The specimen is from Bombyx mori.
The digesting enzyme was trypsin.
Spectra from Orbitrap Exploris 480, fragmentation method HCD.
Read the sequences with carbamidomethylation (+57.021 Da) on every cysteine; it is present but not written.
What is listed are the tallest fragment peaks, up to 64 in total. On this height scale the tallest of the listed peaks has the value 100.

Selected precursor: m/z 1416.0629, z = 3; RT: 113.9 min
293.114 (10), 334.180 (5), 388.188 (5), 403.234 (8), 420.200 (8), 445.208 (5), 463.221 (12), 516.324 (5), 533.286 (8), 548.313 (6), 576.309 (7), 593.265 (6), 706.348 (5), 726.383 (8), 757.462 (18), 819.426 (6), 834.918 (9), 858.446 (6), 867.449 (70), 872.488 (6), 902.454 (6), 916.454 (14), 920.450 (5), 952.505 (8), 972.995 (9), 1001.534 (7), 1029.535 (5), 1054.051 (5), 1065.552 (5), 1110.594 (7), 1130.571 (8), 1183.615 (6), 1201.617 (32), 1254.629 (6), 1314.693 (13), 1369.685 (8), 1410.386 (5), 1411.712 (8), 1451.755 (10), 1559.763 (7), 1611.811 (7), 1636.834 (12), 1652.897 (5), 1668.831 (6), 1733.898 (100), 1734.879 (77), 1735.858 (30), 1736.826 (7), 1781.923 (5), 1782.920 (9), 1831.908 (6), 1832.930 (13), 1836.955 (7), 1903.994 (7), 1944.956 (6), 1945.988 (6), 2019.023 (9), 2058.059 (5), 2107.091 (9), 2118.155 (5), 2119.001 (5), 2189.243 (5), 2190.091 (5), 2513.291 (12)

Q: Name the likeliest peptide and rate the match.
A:
#1 EYLGITAAGVAHADELGYLLAVDAVPGQHIAEEDQLIIDR (firm)

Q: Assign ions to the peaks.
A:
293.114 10 b2
334.180 5 internal YLG
388.188 5 b3-H2O
403.234 8 y3
420.200 8 internal PGQH
445.208 5 b4-H2O
463.221 12 b4
516.324 5 y4
533.286 8 internal PGQHI
548.313 6 a5
576.309 7 b5
593.265 6 n/a
706.348 5 n/a
726.383 8 y12^2
757.462 18 y6
819.426 6 b8
834.918 9 b17^2
858.446 6 b9-H2O
867.449 70 y15^2
872.488 6 y7
902.454 6 n/a
916.454 14 b18^2
920.450 5 n/a
952.505 8 y17^2
972.995 9 b19^2
1001.534 7 y8
1029.535 5 b20^2
1054.051 5 n/a
1065.552 5 n/a
1110.594 7 n/a
1130.571 8 y9
1183.615 6 b12
1201.617 32 y10
1254.629 6 n/a
1314.693 13 y11
1369.685 8 b14
1410.386 5 prec-NH3^3
1411.712 8 n/a
1451.755 10 y12
1559.763 7 n/a
1611.811 7 b16
1636.834 12 y14
1652.897 5 n/a
1668.831 6 b17
1733.898 100 y15
1734.879 77 n/a
1735.858 30 n/a
1736.826 7 n/a
1781.923 5 n/a
1782.920 9 n/a
1831.908 6 b18
1832.930 13 n/a
1836.955 7 n/a
1903.994 7 y17
1944.956 6 b19
1945.988 6 n/a
2019.023 9 y18
2058.059 5 b20
2107.091 9 n/a
2118.155 5 n/a
2119.001 5 n/a
2189.243 5 n/a
2190.091 5 n/a
2513.291 12 b25